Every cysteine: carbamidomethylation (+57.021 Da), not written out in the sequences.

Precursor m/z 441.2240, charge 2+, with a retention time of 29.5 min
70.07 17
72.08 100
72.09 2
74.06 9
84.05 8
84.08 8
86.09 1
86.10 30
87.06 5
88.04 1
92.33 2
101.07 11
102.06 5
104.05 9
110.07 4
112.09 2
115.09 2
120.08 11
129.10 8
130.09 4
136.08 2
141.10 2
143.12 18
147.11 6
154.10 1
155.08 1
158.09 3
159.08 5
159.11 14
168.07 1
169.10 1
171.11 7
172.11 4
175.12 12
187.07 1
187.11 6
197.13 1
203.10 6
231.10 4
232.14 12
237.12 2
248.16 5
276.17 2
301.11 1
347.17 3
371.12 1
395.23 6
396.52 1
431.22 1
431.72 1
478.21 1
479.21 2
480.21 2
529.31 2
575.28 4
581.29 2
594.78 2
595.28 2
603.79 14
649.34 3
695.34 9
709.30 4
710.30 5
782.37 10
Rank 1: VSNGEFTK (prob. 99%)
Calculated monoisotopic mass: 880.4290 Da | Precursor error: +5.0 ppm | Explained intensity: 52% | Cleavages seen: 6 of 7 | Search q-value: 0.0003 | Protein's organism: Mus musculus | Measured neutral mass: 880.433 Da | Residues whose order the peaks leave open: G4-E5
What each peak is:
y(1) 147.11
y(2) 248.16
y(3) 395.23
y(5) 581.29
y(6) 695.34
y(7) 782.37
b(2) 187.11
y(1)-H2O 129.10
y(1)-NH3 130.09
b(2)-H2O 169.10
a(2) 159.11
internal GE-CO 159.08
internal GE 187.07
internal NGE 301.11
V immonium 72.08
T immonium 74.06
E-H2O immonium 84.05
K-NH3 immonium 84.08
N immonium 87.06
E immonium 102.06
F immonium 120.08

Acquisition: Biological source: Mus musculus. Experimental condition: strain: RENCA; tumor type: renal cancer; extract: membrane-enriched fraction. Peptides were produced with trypsin as the protease. Data were collected with HCD fragmentation on Q Exactive.